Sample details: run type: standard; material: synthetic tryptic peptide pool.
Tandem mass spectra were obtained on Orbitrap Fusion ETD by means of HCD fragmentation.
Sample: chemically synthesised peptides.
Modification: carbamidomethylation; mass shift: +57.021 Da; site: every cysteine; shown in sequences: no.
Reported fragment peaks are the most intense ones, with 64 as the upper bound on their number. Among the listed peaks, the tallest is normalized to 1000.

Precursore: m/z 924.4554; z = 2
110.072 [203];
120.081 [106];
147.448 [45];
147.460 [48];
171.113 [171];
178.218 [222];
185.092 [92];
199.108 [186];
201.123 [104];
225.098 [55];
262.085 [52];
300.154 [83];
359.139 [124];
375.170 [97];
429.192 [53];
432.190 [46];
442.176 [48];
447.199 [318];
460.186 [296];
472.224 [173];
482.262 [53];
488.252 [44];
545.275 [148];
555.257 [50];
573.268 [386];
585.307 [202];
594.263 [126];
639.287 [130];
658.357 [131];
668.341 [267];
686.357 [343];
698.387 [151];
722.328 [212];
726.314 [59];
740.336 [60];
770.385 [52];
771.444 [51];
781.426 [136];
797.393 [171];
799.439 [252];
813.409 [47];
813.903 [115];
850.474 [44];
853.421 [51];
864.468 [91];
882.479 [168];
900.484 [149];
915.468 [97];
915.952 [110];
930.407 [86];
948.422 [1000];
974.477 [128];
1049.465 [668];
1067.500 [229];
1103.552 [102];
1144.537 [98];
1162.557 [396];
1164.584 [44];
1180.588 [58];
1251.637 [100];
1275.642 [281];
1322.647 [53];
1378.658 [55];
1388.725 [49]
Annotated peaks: [(447.199, "y4"), (594.263, "y5 +F"), (722.328, "y7 +GA"), (948.422, "y9 +PE"), (1049.465, "y10 +T"), (1162.557, "y11 +L"), (1275.642, "y12 +L"), (1388.725, "y13 +L"), (199.108, "b2 +TP"), (300.154, "b3 +T"), (460.186, "b4 +C"), (573.268, "b5 +L"), (686.357, "b6 +L"), (799.439, "b7 +L"), (900.484, "b8 +T"), (813.409, "b15++"), (429.192, "y4-H2O"), (930.407, "y9-H2O"), (1144.537, "y11-H2O"), (442.176, "b4-H2O"), (555.257, "b5-H2O"), (668.341, "b6-H2O"), (781.426, "b7-H2O"), (882.479, "b8-H2O"), (171.113, "a2"), (432.190, "a4"), (545.275, "a5"), (658.357, "a6"), (771.444, "a7"), (915.952, "prec-NH3++"), (225.098, "internal-HS"), (262.085, "internal-TC"), (359.139, "internal-PTC"), (375.170, "internal-TCL"), (472.224, "internal-PTCL"), (488.252, "internal-TCLL"), (585.307, "internal-PTCLL"), (639.287, "internal-PEGAFH"), (698.387, "internal-PTCLLL"), (110.072, "imm. H"), (120.081, "imm. F")]
Proposed peptides:
#1 TPTCLLLTPEGAFHSFG	0.99
Chemical formula: C84H126N20O25S; Monoisotopic mass: 1846.8924 Da; Precursor error: +2.1 ppm; Share of listed intensity explained: 79%; Peptide ends: one end was not made by the enzyme